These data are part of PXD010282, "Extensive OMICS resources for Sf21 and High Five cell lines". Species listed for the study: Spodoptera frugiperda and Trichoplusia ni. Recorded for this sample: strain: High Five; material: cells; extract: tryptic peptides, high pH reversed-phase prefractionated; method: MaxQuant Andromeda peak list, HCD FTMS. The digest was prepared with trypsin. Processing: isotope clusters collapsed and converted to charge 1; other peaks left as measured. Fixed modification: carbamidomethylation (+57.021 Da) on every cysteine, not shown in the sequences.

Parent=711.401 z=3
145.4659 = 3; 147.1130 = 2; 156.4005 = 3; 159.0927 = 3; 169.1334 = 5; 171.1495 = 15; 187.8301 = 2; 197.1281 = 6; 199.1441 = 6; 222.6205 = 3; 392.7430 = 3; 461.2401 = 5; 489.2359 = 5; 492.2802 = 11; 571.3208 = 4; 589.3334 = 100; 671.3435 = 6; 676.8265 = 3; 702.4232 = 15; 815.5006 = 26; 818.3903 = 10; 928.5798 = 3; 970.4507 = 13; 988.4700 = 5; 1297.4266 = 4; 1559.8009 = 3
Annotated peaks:
| m/z | ion |
|---|---|
| 147.1130 | y1 +K |
| 492.2802 | y4 +PTF |
| 589.3334 | y5 +P |
| 702.4232 | y6 +L |
| 815.5006 | y7 +L |
| 928.5798 | y8 +I |
| 199.1441 | b2 +VV |
| 571.3208 | y5-H2O |
| 171.1495 | a2 |
| 169.1334 | internal VP-CO |
| 197.1281 | internal VP |
| 489.2359 | internal PVYE |
Peptide call: VVPVYESIESTILLPPTFK
How sure: fairly confident
Theoretical neutral mass: 2131.1817 Da | Share of listed intensity explained: 75% | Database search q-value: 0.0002 | Protein's organism: Trichoplusia ni | Order not fixed by the main ion series: P3-T11, P16-F18